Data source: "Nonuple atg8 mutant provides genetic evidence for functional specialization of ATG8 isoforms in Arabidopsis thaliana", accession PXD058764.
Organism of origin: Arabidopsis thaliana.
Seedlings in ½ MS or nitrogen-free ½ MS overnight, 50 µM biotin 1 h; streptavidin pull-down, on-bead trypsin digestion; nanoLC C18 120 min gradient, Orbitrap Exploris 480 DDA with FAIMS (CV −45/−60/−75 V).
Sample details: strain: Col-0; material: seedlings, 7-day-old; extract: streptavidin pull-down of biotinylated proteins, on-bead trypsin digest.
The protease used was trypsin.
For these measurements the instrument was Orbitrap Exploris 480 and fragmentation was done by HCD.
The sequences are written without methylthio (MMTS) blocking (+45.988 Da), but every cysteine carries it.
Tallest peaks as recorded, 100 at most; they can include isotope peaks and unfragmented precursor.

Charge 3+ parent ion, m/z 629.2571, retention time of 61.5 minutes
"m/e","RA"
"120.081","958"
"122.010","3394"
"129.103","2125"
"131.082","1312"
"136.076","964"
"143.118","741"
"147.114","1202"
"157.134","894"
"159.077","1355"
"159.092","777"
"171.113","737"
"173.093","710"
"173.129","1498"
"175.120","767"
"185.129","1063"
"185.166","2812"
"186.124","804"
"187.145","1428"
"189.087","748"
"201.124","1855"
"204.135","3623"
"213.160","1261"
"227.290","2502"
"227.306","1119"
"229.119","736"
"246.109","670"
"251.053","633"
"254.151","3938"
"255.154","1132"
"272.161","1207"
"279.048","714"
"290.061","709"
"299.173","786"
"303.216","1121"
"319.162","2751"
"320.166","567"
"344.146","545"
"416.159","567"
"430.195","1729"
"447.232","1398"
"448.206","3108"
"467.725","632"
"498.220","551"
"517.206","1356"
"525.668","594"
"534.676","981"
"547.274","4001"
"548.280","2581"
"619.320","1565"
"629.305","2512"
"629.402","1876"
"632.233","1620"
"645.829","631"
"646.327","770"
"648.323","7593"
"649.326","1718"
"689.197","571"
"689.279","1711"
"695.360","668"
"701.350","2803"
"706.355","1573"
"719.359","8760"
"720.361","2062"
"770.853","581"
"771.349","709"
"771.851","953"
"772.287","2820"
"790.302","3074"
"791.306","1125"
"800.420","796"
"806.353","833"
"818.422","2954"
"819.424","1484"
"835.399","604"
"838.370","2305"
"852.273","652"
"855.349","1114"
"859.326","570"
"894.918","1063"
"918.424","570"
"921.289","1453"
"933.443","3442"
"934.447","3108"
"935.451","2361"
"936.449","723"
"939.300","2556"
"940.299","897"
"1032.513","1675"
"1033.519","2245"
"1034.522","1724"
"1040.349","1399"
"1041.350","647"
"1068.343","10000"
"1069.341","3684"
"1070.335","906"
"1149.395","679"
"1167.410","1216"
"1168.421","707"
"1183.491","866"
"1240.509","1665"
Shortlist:
* DTYHDGTCEVATVEDGK, probability 99%
Mods: only the fixed ones
Elemental formula: C76H116N20O32S2
Mass error: -0.6 ppm
Intensity explained: 63%
Bond coverage: 12 of 16
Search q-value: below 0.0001
Interpreted peaks:
ion	m/z
y1-H2O	129.103
internal GT-CO	131.082
imm Y	136.076
internal VA-CO	143.118
y1	147.114
internal GT	159.077
internal VA	171.113
internal AT	173.093
internal TV-CO	173.129
y2-H2O	186.124
a2	189.087
internal TV	201.124
y2	204.135
internal EV	229.119
internal TC	251.053
internal VAT-H2O	254.151
internal VAT-H2O 13C	255.154
internal VAT	272.161
internal CE	279.048
y3	319.162
y3 13C	320.166
internal VED	344.146
internal YHD	416.159
y4-H2O	430.195
y4	448.206
b4	517.206
b9-H2O^2	525.668
b9^2	534.676
y5	547.274
y5 13C	548.280
b5	632.233
y6	648.323
y6 13C	649.326
y7-H2O	701.350
y7	719.359
y7 13C	720.361
b7-H2O	772.287
b7	790.302
b7 13C	791.306
y8-H2O	800.420
y8	818.422
y8 13C	819.424
b8-H2O	921.289
b8	939.300
b8 13C	940.299
a9	1040.349
a9 13C	1041.350
b9	1068.343
b9 13C	1069.341
b9 13C2	1070.335
b10-H2O	1149.395
b10	1167.410
b10 13C	1168.421